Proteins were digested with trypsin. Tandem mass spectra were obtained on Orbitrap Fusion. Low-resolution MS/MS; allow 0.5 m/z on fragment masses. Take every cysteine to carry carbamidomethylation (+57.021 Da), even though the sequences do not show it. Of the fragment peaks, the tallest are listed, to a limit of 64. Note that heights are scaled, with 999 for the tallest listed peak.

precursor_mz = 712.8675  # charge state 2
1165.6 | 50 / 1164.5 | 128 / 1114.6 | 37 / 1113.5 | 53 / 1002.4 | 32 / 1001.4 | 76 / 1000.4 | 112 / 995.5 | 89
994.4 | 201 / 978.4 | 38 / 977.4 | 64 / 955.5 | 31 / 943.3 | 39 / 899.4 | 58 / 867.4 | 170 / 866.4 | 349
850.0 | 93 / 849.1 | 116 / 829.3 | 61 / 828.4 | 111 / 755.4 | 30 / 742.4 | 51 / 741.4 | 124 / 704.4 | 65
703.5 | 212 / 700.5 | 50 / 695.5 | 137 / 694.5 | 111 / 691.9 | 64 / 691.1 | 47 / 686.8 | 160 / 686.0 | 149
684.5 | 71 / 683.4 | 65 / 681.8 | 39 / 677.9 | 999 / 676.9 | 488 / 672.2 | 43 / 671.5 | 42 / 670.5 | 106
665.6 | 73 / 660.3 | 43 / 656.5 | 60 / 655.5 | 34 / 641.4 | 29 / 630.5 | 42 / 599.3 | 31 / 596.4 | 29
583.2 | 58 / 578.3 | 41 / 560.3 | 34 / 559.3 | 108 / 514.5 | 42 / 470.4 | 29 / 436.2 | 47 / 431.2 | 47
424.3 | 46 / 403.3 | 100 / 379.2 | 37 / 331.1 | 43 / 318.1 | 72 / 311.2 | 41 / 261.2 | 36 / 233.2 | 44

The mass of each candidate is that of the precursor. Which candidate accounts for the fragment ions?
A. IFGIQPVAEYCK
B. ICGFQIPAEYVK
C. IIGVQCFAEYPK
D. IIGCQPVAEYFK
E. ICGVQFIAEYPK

A = IFGIQPVAEYCK.

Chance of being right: 99%
Peak identities: 866.4 [y7], 994.4 [y8], 867.4 [y7 13C], 1164.5 [y10], 559.3 [b5], 403.3 [a4], 995.5 [y8 13C], 318.1 [b3], 977.4 [y8-NH3], 1165.6 [y10 13C], 431.2 [b4], 233.2 [a2], 978.4 [y8-NH3 13C], 261.2 [b2], 560.3 [b5 13C], 599.3 [y4], 955.5 [b9], 755.4 [b7]